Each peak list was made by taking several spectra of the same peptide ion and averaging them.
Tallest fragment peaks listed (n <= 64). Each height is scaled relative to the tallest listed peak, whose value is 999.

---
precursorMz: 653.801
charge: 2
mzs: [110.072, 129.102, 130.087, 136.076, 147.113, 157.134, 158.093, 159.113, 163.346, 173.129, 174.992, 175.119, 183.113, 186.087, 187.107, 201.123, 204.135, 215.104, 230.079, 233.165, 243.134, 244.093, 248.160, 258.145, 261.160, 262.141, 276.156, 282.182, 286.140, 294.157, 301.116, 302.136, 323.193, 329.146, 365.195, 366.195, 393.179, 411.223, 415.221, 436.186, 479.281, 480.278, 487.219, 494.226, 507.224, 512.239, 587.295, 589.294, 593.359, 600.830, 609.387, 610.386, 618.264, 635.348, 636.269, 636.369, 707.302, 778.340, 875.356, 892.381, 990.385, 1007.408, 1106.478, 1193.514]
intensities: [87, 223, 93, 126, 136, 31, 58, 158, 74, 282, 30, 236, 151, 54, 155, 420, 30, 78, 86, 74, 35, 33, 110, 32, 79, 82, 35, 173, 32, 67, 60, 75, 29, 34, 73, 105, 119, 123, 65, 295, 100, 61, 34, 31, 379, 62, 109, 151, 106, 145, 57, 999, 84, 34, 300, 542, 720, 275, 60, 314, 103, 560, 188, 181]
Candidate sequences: {"LSVDNAAEAC[+57.0215]EK": "almost certain, 99%"}
PTMs: carbamidomethylation on C10 | Elemental formula: C52H87N15O22S | Calculated mass: 1305.5871 Da | Matched intensity: 59% | Bonds covered: 11 of 11 | Source protein: Lactoylglutathione lyase (gloA, P0AC81) | Protein positions: 77-88 | Residues whose order the peaks leave open: none
Matched peaks: 147.113 -> y1; 276.156 -> y2; 436.186 -> y3; 507.224 -> y4; 636.269 -> y5; 707.302 -> y6; 778.340 -> y7; 892.381 -> y8; 1007.408 -> y9; 1106.478 -> y10; 1193.514 -> y11; 201.123 -> b2; 415.221 -> b4; 129.102 -> y1-H2O; 130.087 -> y1-NH3; 258.145 -> y2-H2O; 875.356 -> y8-NH3; 990.385 -> y9-NH3; 183.113 -> b2-H2O; 282.182 -> b3-H2O; 512.239 -> b5-NH3; 173.129 -> a2; 158.093 -> int NA-CO; 159.113 -> int SV-CO; 186.087 -> int NA; 187.107 -> int SV; 215.104 -> int VD; 230.079 -> int DN; 301.116 -> int DNA; 302.136 -> int SVD; 329.146 -> int VDN

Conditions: Organism: Escherichia coli. Fragmented by HCD.